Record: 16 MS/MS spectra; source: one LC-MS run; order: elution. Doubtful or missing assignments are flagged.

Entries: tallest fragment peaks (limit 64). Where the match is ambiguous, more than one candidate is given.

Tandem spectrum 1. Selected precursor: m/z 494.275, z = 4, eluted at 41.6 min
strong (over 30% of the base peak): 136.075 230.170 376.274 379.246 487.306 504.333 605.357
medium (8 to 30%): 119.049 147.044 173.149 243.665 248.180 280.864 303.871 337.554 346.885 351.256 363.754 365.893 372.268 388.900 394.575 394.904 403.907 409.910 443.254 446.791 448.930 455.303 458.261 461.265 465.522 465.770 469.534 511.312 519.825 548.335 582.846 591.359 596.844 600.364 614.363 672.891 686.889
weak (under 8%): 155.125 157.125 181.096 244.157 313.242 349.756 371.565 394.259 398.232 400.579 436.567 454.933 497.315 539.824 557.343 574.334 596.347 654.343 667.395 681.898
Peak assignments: {"136.075": "Y immonium", "230.170": "whole tag", "244.157": "y2-NH3++", "280.864": "b3+++", "363.754": "b2-NH3++", "372.268": "b2++", "376.274": "y1", "436.567": "b7+++", "455.303": "b4-H3PO4++", "487.306": "y2-NH3", "504.333": "y2", "519.825": "b5-H3PO4++", "548.335": "b6-H3PO4++", "605.357": "b7-H3PO4++", "654.343": "b7++", "667.395": "y3", "686.889": "b8-H3PO4++"}
Top hit: [TMT6plex]-K[TMT6plex]RPS[Phospho]EGNYQK[TMT6plex] [0.99]
Molecular formula: C75[13C]12H144N20[15N]3O26P
Share of listed intensity explained: 49%
Species: Homo sapiens

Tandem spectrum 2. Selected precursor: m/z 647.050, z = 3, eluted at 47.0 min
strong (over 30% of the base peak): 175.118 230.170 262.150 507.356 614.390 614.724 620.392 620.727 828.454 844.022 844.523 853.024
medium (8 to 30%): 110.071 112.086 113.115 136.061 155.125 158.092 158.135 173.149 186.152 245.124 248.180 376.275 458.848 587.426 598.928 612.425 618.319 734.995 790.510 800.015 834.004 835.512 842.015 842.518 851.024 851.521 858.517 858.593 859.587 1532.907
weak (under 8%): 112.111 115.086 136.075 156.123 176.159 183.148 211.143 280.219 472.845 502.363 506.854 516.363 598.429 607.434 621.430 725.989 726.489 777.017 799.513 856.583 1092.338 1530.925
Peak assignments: {"112.086": "R-NH3 immonium", "158.092": "y1-NH3", "175.118": "y1", "230.170": "whole tag", "245.124": "y2-NH3", "262.150": "y2", "472.845": "b2++", "507.356": "b3-H3PO4++", "587.426": "b1", "612.425": "b5-H3PO4++", "614.390": "p-H3PO4+++", "614.724": "p-H3PO4+++ M+1", "618.319": "y5", "725.989": "b7-H3PO4++", "726.489": "b7-H3PO4++ M+1", "790.510": "b8-H3PO4++", "828.454": "y7", "1530.925": "b7-H2O"}
Top hit: [TMT6plex]-K[TMT6plex]K[TMT6plex]S[Phospho]PIINESR [0.99]
Molecular formula: C74[13C]12H151N19[15N]3O25P
Share of listed intensity explained: 44%
Species: Homo sapiens

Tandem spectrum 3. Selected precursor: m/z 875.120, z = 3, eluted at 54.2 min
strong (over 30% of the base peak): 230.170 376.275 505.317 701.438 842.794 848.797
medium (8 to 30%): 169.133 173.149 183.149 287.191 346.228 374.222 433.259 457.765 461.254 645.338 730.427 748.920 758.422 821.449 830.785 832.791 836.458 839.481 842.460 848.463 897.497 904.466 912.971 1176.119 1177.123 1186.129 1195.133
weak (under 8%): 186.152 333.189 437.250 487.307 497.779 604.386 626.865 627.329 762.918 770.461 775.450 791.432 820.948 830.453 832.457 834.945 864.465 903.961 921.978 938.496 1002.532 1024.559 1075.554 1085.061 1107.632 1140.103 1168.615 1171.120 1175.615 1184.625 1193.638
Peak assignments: {"230.170": "whole tag", "287.191": "b1", "346.228": "a2", "374.222": "b2", "376.275": "y1", "433.259": "a3", "457.765": "b7++", "461.254": "b3", "487.307": "y2-H2O", "497.779": "b8-NH3++", "505.317": "y2", "604.386": "y3", "626.865": "b10++", "627.329": "b5-H2O", "645.338": "b5", "701.438": "y4", "730.427": "a6", "758.422": "b6", "762.918": "b13++", "770.461": "y5-H3PO4", "791.432": "b14++", "834.945": "b15++", "842.460": "p-H3PO4+++", "842.794": "p-H3PO4+++ M+1", "897.497": "b7-NH3", "912.971": "b17-H3PO4++", "1075.554": "b20-H3PO4++", "1107.632": "b9-NH3"}
Top hit: [TMT6plex]-GSSPSIRPIQGSQGSSS[Phospho]PVEK[TMT6plex] [0.90] / [TMT6plex]-GSSPSIRPIQGSQGSS[Phospho]SPVEK[TMT6plex] [0.05]
Molecular formula: C102[13C]8H186N29[15N]2O40P
Share of listed intensity explained: 61%
Species: Homo sapiens

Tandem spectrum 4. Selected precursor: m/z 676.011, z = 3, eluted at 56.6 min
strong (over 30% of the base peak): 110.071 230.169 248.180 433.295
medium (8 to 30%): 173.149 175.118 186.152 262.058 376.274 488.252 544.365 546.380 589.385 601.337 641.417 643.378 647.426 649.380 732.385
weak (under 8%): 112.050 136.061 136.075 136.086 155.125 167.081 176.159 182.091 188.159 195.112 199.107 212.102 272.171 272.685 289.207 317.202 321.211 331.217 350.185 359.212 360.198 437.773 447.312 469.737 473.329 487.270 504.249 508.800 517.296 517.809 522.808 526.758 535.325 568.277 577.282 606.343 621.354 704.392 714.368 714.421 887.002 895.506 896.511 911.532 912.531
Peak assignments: {"110.071": "H immonium", "230.169": "whole tag", "376.274": "y1", "433.295": "y2", "469.737": "b6-H3PO4++", "517.296": "b2", "526.758": "b7-H3PO4++", "546.380": "y3", "577.282": "b8-H3PO4++", "647.426": "y4", "704.392": "a4", "714.368": "b4-H2O", "732.385": "b4"}
Top hit: [TMT6plex]-WTSQHS[Phospho]NTQTLGK[TMT6plex] [0.95]
Molecular formula: C79[13C]8H139N22[15N]2O29P
Share of listed intensity explained: 44%
Species: Homo sapiens

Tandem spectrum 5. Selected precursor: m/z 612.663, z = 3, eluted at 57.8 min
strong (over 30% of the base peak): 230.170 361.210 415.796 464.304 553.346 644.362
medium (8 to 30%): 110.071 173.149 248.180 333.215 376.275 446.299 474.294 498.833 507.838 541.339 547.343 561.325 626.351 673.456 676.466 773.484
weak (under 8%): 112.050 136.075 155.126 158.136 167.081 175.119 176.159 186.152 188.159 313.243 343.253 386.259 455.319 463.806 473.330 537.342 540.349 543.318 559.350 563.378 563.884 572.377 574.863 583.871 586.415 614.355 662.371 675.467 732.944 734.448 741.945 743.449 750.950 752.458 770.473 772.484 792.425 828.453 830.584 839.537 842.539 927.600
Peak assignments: {"230.170": "whole tag", "333.215": "a1", "361.210": "b1", "376.275": "y1", "415.796": "y3++", "446.299": "a2", "474.294": "b2", "498.833": "y5-H3PO4++", "543.318": "b3-H2O", "561.325": "b3", "644.362": "b4-H3PO4", "830.584": "y3"}
Top hit: [TMT6plex]-MIST[Phospho]PS[Phospho]PK[TMT6plex]K[TMT6plex] [0.98]
Molecular formula: C67[13C]12H139N14[15N]3O25P2S
Share of listed intensity explained: 44%
Species: Homo sapiens

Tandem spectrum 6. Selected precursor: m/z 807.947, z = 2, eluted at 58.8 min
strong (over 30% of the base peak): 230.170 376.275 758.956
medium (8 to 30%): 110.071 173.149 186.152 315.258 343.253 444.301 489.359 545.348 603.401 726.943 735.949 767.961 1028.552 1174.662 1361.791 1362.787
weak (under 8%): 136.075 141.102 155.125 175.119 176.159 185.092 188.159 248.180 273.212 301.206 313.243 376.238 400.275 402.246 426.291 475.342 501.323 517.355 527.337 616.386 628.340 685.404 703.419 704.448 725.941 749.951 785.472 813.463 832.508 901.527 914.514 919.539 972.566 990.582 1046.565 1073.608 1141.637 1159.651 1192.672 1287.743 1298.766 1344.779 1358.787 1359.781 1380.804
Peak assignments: {"230.170": "whole tag", "315.258": "a1", "343.253": "b1", "376.275": "y1", "426.291": "b2-H2O", "444.301": "b2", "489.359": "y2", "517.355": "a3", "527.337": "b3-H2O", "545.348": "b3", "603.401": "y3", "616.386": "b4", "685.404": "b5-H3PO4", "704.448": "y4", "758.956": "p-H3PO4++", "813.463": "b6-H3PO4", "832.508": "y5", "901.527": "y6-H3PO4", "914.514": "b7-H3PO4", "972.566": "y7-H3PO4", "1028.552": "b8-H3PO4", "1073.608": "y8-H3PO4", "1141.637": "b9-H3PO4", "1174.662": "y9-H3PO4"}
Top hit: [TMT6plex]-LTTAS[Phospho]QTNIK[TMT6plex] [0.98]
Molecular formula: C61[13C]8H122N15[15N]2O24P
Share of listed intensity explained: 62%
Species: Homo sapiens

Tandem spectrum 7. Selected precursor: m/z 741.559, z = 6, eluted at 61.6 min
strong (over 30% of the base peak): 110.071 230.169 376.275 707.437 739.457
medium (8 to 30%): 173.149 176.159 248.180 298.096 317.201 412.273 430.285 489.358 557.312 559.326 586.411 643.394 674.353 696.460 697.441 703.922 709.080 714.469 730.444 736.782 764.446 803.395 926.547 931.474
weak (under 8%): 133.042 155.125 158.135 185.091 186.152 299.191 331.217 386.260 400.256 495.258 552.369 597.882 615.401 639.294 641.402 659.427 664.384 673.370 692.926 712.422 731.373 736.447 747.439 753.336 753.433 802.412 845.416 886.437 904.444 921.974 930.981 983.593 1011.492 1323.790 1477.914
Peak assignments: {"110.071": "H immonium", "133.042": "C(cam) immonium", "230.169": "whole tag", "298.096": "int. C[Carbamidomethyl]H", "317.201": "b1", "376.275": "y1", "412.273": "b2-H2O", "430.285": "b2", "489.358": "y2", "552.369": "int. K[TMT6plex]PP", "559.326": "b3", "586.411": "y3", "641.402": "y11+++", "643.394": "int. PTSK[TMT6plex]", "673.370": "b4", "696.460": "y4-H2O", "697.441": "y4-NH3", "707.437": "y13+++", "714.469": "y4", "731.373": "int. K[TMT6plex]EED", "739.457": "y9++", "764.446": "int. PPK[TMT6plex]PD", "802.412": "b5", "886.437": "b6-NH3", "921.974": "b12-H2O++", "926.547": "y6", "930.981": "b12++", "931.474": "b12++ M+1", "1477.914": "y9"}
Top hit: [TMT6plex]-SLENETLNK[TMT6plex]EEDC[Carbamidomethyl]HS[Phospho]PTSK[TMT6plex]PPK[TMT6plex]PDQPLK[TMT6plex] [0.45] / [TMT6plex]-SLENET[Phospho]LNK[TMT6plex]EEDC[Carbamidomethyl]HSPTSK[TMT6plex]PPK[TMT6plex]PDQPLK[TMT6plex] [0.30] / [TMT6plex]-SLENETLNK[TMT6plex]EEDC[Carbamidomethyl]HSPTS[Phospho]K[TMT6plex]PPK[TMT6plex]PDQPLK[TMT6plex] [0.05] / [TMT6plex]-SLENETLNK[TMT6plex]EEDC[Carbamidomethyl]HSPT[Phospho]SK[TMT6plex]PPK[TMT6plex]PDQPLK[TMT6plex] [0.05]
Species: Homo sapiens

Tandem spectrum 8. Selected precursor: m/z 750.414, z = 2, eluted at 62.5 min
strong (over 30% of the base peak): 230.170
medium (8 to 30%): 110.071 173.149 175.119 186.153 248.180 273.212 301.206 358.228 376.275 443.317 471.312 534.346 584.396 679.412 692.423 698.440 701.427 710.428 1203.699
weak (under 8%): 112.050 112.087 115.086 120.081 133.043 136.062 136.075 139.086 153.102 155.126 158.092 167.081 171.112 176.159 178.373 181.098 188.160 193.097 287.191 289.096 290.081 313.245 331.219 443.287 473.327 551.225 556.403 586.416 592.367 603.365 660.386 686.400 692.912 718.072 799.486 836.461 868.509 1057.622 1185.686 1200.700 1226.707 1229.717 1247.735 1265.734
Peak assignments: {"230.170": "whole tag", "273.212": "a1", "301.206": "b1", "358.228": "b2", "376.275": "y1", "443.317": "a3", "471.312": "b3", "534.346": "y3", "556.403": "a4", "584.396": "b4", "603.365": "y4-H3PO4", "698.440": "b5", "701.427": "p-H3PO4++", "799.486": "b6", "868.509": "b7-H3PO4"}
Top hit: [TMT6plex]-AGLLNTS[Phospho]GTK[TMT6plex] [0.98]
Molecular formula: C56[13C]8H113N14[15N]2O22P
Share of listed intensity explained: 51%
Species: Homo sapiens

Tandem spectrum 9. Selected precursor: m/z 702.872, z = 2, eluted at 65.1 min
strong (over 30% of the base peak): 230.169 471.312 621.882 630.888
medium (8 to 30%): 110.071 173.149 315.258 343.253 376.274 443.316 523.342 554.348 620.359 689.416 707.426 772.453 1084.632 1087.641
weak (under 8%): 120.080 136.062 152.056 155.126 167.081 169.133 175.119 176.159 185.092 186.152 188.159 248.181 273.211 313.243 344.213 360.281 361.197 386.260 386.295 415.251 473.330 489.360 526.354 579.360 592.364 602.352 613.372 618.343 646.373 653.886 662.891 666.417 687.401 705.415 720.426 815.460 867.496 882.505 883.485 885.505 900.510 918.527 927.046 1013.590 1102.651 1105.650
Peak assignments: {"120.080": "F immonium", "230.169": "whole tag", "315.258": "a1", "343.253": "b1", "376.274": "y1", "443.316": "a2", "471.312": "b2", "523.342": "y2", "554.348": "b3-CH4SO", "592.364": "y3-H3PO4", "618.343": "b3", "653.886": "p-H3PO4++", "689.416": "y4-H3PO4"}
Top hit: [TMT6plex]-LQM[Oxidation]PS[Phospho]FK[TMT6plex] [0.99]
Molecular formula: C55[13C]8H104N11[15N]2O18PS
Share of listed intensity explained: 47%
Species: Homo sapiens

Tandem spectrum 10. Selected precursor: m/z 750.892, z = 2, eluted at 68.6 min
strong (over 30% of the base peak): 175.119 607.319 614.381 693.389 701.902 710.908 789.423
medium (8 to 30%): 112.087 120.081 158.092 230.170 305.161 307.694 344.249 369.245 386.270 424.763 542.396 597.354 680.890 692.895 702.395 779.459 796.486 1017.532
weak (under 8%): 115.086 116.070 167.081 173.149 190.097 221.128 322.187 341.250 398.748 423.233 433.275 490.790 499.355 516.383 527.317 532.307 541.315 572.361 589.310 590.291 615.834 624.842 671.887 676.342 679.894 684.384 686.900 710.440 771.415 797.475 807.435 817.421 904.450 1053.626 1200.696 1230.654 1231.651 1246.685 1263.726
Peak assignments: {"112.087": "R-NH3 immonium", "120.081": "F immonium", "158.092": "y1-NH3", "175.119": "y1", "230.170": "whole tag", "305.161": "y2-NH3", "322.187": "y2", "386.270": "b1", "398.748": "b5-H3PO4++", "423.233": "y3", "490.790": "b7-H3PO4++", "499.355": "b2", "541.315": "b8-H3PO4++", "589.310": "y5-H2O", "597.354": "b3-NH3", "607.319": "y5", "614.381": "b3", "676.342": "y6-H3PO4", "701.902": "p-H3PO4++", "710.440": "b4-NH3", "789.423": "y7-H3PO4", "796.486": "b5-H3PO4", "904.450": "y8-H3PO4", "1017.532": "y9-H3PO4"}
Top hit: [TMT6plex]-RIDIS[Phospho]PSTFR [0.99]
Molecular formula: C60[13C]4H107N17[15N]O21P
Share of listed intensity explained: 57%
Species: Homo sapiens

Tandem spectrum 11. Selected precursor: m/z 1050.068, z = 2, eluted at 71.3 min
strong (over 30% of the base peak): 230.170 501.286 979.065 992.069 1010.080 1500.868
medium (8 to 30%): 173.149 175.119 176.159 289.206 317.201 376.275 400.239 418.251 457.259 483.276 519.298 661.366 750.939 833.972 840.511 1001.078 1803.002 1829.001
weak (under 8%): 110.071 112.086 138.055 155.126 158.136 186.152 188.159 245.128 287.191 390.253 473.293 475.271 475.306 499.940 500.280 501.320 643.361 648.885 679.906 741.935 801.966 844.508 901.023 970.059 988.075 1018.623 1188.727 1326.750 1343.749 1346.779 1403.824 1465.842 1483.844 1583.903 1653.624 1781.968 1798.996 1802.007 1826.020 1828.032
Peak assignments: {"112.086": "R-NH3 immonium", "175.119": "y1", "230.170": "whole tag", "289.206": "a1", "317.201": "b1", "390.253": "a2", "400.239": "b2-H2O", "418.251": "b2", "501.286": "b3-H3PO4", "643.361": "y5-H2O", "661.366": "y5", "741.935": "y12-H2O++", "750.939": "y12++", "1001.078": "p-H3PO4++", "1018.623": "y6", "1188.727": "y8", "1403.824": "y11", "1483.844": "y12-NH3", "1500.868": "y12", "1583.903": "y13-H3PO4"}
Top hit: [TMT6plex]-STT[Phospho]PGGTGIK[TMT6plex]PFLER [0.99]
Molecular formula: C85[13C]8H154N21[15N]2O29P
Share of listed intensity explained: 50%
Species: Homo sapiens

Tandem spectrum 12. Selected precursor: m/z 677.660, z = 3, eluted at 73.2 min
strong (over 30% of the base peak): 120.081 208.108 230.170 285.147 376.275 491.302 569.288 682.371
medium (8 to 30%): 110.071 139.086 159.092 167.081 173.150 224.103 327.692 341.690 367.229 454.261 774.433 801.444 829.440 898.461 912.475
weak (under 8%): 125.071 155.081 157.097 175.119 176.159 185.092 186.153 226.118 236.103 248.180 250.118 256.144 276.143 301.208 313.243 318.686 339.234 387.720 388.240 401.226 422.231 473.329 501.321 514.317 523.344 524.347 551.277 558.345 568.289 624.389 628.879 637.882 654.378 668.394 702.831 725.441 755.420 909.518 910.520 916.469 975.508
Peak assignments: {"110.071": "H immonium", "120.081": "F immonium", "159.092": "W immonium", "230.170": "whole tag", "276.143": "b3-H2O++", "285.147": "b3++", "339.234": "a1", "341.690": "b4++", "367.229": "b1", "376.275": "y1", "387.720": "y4++", "422.231": "y5-H3PO4++", "454.261": "b2", "491.302": "y2", "551.277": "b3-H2O", "569.288": "b3", "654.378": "a4", "682.371": "b4", "774.433": "y4", "801.444": "a5", "829.440": "b5", "898.461": "b6-H2O", "916.469": "b6"}
Top hit: [TMT6plex]-HSDLFSSSS[Phospho]PWDK[TMT6plex] [0.80] / [TMT6plex]-HSDLFSS[Phospho]SSPWDK[TMT6plex] [0.10] / [TMT6plex]-HSDLFSSS[Phospho]SPWDK[TMT6plex] [0.10]

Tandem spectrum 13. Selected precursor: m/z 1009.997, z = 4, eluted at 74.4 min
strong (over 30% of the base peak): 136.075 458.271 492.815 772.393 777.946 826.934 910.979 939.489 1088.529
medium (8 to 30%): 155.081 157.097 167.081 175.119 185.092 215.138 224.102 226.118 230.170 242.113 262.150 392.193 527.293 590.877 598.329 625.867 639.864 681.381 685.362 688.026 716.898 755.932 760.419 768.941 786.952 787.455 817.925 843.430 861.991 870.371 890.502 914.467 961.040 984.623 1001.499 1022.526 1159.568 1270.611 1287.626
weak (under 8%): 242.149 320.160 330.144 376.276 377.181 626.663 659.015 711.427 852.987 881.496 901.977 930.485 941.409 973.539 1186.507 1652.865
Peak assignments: {"136.075": "Y immonium", "155.081": "int. GP", "157.097": "int. PS-CO", "167.081": "int. PS-H2O", "175.119": "y1", "185.092": "int. PS", "215.138": "int. TL", "224.102": "int. GPS-H2O", "226.118": "int. PAG", "230.170": "whole tag", "242.113": "int. GPS", "242.149": "int. LQ", "262.150": "y2", "377.181": "int. YAAA", "458.271": "y4", "492.815": "b5-H3PO4++", "527.293": "y5-H3PO4", "590.877": "b7-H3PO4++", "598.329": "y6-H3PO4", "639.864": "b7++", "681.381": "b8-H2O++", "685.362": "y7-H3PO4", "716.898": "b9-H2O++", "760.419": "b10-H2O++", "772.393": "y8-H3PO4", "777.946": "b11-H3PO4++", "817.925": "b11-H2O++", "826.934": "b11++", "843.430": "y9-H3PO4", "861.991": "b13-H3PO4++", "870.371": "y8", "890.502": "b14-H3PO4++", "901.977": "b13-H2O++", "910.979": "b13++", "914.467": "y10-H3PO4", "930.485": "b14-H2O++", "939.489": "b14++", "941.409": "y9", "984.623": "b5-H3PO4", "1001.499": "y11-H3PO4", "1022.526": "b16-H2O++", "1088.529": "y12-H3PO4", "1159.568": "y13-H3PO4", "1186.507": "y12", "1287.626": "y14-H3PO4", "1652.865": "b11"}
Top hit: [TMT6plex]-INK[TMT6plex]TS[Phospho]PVTASDPAGPSYAAATLQASSAASSAS[Phospho]PVSR [0.85] / [TMT6plex]-INK[TMT6plex]T[Phospho]SPVTASDPAGPSYAAATLQASSAASSAS[Phospho]PVSR [0.15]
Molecular formula: C160[13C]8H278N44[15N]2O64P2
Share of listed intensity explained: 86%
Species: Homo sapiens

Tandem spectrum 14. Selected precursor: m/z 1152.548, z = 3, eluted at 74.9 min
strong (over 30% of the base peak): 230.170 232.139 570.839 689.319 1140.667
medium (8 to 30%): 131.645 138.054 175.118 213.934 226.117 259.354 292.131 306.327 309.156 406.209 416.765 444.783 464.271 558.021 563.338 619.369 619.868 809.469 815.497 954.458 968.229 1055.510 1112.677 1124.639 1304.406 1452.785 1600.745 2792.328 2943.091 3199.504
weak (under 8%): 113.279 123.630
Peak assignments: {"175.118": "y1", "226.117": "int. PQ", "230.170": "whole tag", "232.139": "y2", "416.765": "b5++", "464.271": "b2", "563.338": "b3", "570.839": "b8-H3PO4++", "619.369": "b9-H3PO4++", "619.868": "b9-H3PO4++ M+1", "689.319": "y7", "815.497": "b5-NH3", "954.458": "y10-H3PO4", "1055.510": "y11-H3PO4", "1140.667": "b8-H3PO4"}
Top hit: [TMT6plex]-FSVIRPQT[Phospho]PPPQTPSSC[Carbamidomethyl]LTPVS[Phospho]PGTSDGR [0.90]
Molecular formula: C140[13C]4H234N39[15N]O52P2S
Share of listed intensity explained: 65%
Species: Homo sapiens

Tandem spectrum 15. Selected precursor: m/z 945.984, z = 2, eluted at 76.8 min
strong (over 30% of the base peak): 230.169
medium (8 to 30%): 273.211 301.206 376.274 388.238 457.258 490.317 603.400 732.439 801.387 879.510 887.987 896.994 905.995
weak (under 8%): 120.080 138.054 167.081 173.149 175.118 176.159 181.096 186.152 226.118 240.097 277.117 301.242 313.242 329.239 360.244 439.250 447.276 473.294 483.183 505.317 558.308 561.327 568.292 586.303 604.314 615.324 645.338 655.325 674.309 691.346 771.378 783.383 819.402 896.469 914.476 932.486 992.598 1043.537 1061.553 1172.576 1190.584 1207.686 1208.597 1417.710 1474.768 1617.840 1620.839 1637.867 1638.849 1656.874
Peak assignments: {"120.080": "F immonium", "230.169": "whole tag", "273.211": "a1", "277.117": "int. FE", "301.206": "b1", "360.244": "a2", "376.274": "y1", "388.238": "b2", "457.258": "b3-H3PO4", "473.294": "y2-NH3", "490.317": "y2", "586.303": "b4-H3PO4", "603.400": "y3", "732.439": "y4", "801.387": "b6-H3PO4", "879.510": "y5", "896.994": "p-H3PO4++", "914.476": "b7-H3PO4", "992.598": "y6", "1190.584": "b9-H3PO4", "1207.686": "y8", "1417.710": "b11-H3PO4"}
Top hit: [TMT6plex]-ASS[Phospho]ESQIFELNK[TMT6plex] [0.70] / [TMT6plex]-ASSES[Phospho]QIFELNK[TMT6plex] [0.30]
Species: Homo sapiens

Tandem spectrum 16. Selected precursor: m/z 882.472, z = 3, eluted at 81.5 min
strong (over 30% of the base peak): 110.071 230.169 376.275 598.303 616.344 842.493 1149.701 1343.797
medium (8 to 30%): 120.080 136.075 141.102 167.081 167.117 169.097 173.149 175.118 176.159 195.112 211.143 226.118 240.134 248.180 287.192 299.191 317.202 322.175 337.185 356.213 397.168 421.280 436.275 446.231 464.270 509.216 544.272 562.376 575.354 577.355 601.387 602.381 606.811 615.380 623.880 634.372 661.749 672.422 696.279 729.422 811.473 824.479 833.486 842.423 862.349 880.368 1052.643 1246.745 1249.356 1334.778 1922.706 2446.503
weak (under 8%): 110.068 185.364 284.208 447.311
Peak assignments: {"110.071": "H immonium", "141.102": "int. PA-CO", "167.117": "int. PP-CO", "169.097": "int. PA", "175.118": "y1", "195.112": "int. PP", "211.143": "int. PL", "230.169": "whole tag", "240.134": "int. PAA", "356.213": "y7-H2O++", "397.168": "b1", "421.280": "int. PPLL", "509.216": "b7++", "575.354": "y11++", "598.303": "b4-H3PO4", "615.380": "int. PPPPLL", "616.344": "y6", "623.880": "y12++", "696.279": "b4", "729.422": "y7", "842.493": "y8", "862.349": "b6-H2O", "880.368": "b6", "1052.643": "y10", "1149.701": "y11", "1246.745": "y12", "1343.797": "y13"}
Top hit: [TMT6plex]-S[Phospho]PSDPSHVSVPPPPLLLPAATTR [0.60] / [TMT6plex]-SPS[Phospho]DPSHVSVPPPPLLLPAATTR [0.35]
Species: Homo sapiens

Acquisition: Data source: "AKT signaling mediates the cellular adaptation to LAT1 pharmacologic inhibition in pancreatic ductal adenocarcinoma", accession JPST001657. The sample was sourced from Homo sapiens. Proteins were digested with trypsin. MS/MS acquired on Q Exactive.